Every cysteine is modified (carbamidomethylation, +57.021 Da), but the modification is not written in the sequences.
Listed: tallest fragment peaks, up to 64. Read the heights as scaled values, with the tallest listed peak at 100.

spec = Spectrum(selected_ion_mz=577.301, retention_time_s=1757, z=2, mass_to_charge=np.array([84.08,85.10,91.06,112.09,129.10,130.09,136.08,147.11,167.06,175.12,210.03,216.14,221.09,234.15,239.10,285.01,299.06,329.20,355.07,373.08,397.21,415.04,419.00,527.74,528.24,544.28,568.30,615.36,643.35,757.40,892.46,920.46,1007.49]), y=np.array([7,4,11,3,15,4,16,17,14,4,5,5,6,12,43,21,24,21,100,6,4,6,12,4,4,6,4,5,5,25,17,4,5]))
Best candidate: RATNTVNYSK
P(correct): 0.99
Modifications: none; Chemical formula: C48H80N16O17; Calculated monoisotopic mass: 1152.5887 Da; Share of listed intensity explained: 40%; Bond coverage: 6 of 9; Observed mass: 1152.587 Da; Residues whose order the peaks leave open: R1-T3, N4-T5
Fragment matches: 84.08 [immonium K-NH3] | 112.09 [immonium R-NH3] | 129.10 [y1-H2O] | 130.09 [y1-NH3] | 136.08 [immonium Y] | 147.11 [y1] | 216.14 [y2-H2O] | 234.15 [y2] | 329.20 [b3] | 397.21 [y3] | 544.28 [b5] | 568.30 [parent-H2O^2] | 615.36 [a6] | 643.35 [b6] | 757.40 [b7] | 892.46 [a8] | 920.46 [b8] | 1007.49 [b9]

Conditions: The protease used was trypsin. Measured on Q Exactive.